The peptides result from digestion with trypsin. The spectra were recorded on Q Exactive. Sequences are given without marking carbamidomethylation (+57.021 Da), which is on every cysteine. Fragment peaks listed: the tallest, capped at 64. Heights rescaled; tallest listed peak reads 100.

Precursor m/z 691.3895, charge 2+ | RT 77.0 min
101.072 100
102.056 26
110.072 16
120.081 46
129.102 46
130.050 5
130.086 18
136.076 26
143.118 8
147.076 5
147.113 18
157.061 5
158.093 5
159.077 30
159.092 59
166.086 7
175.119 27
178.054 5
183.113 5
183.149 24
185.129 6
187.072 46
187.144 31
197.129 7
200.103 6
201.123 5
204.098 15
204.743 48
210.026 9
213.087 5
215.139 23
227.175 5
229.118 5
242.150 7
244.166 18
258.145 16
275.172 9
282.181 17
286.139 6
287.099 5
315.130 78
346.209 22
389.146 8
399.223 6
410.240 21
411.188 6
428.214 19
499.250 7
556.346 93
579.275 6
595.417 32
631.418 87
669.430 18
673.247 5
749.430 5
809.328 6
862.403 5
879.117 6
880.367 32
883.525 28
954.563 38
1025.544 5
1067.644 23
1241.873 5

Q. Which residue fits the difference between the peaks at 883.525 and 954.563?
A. Gap of 71.038 observed, consistent with residue mass 71.037 for alanine (A).

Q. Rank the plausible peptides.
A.
1. DAQLADVLPLAQK, probability 99%

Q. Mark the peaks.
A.
ion	m/z
y1	147.113
y2	275.172
y3	346.209
y5	556.346
y6	669.430
y8	883.525
y9	954.563
y10	1067.644
b2	187.072
b3	315.130
b4	428.214
b5	499.250
y1-H2O	129.102
y1-NH3	130.086
y2-NH3	258.145
b4-NH3	411.188
a2	159.077
int(PLA)	282.181
int(ADV)	286.139
int(LADV)	399.223
int(PLAQ)	410.240
Imm-Q	101.072

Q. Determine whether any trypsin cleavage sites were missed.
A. No missed sites.

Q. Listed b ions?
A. b2, b3, b4 and b5.

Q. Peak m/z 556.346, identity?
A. That's y5 at m/z 556.346, in other words the last 5 residues (PLAQK), charge 1+.

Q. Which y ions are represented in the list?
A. y1, y2, y3, y5, y6, y8, y9 and y10.